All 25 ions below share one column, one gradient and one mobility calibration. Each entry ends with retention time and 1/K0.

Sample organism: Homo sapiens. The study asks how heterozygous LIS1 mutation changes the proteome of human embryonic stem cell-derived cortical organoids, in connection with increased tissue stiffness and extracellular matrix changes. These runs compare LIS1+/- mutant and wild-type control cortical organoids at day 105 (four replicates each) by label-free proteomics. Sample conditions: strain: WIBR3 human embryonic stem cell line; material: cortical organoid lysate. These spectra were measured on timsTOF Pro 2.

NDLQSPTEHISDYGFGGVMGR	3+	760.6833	56.0	0.906
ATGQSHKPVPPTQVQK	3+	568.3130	7.4	0.786
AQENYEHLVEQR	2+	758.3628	23.9	1.003
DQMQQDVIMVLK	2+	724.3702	61.7	1.021
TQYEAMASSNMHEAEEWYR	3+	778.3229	49.6	0.910
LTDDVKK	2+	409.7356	2.8	0.726
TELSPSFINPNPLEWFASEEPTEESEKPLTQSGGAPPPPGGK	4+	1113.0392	88.7	0.972
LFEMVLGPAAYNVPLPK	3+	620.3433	83.5	0.789
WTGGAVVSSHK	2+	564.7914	11.7	0.887
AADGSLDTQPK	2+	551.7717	9.8	0.860
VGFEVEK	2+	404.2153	21.8	0.717
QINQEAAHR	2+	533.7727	2.8	0.810
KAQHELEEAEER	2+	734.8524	8.3	0.960
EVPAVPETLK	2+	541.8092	37.3	0.849
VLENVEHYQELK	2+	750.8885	32.7	1.036
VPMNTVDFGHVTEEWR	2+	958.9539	56.3	1.104
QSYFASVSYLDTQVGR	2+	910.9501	60.0	1.075
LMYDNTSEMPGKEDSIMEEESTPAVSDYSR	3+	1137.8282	55.4	1.034
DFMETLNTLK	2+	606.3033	62.1	0.885
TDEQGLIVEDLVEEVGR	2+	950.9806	80.9	1.068
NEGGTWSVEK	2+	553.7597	17.4	0.832
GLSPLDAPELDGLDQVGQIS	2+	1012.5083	84.1	1.132
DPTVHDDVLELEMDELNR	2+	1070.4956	66.8	1.144
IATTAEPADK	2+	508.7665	8.7	0.786
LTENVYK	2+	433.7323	13.9	0.752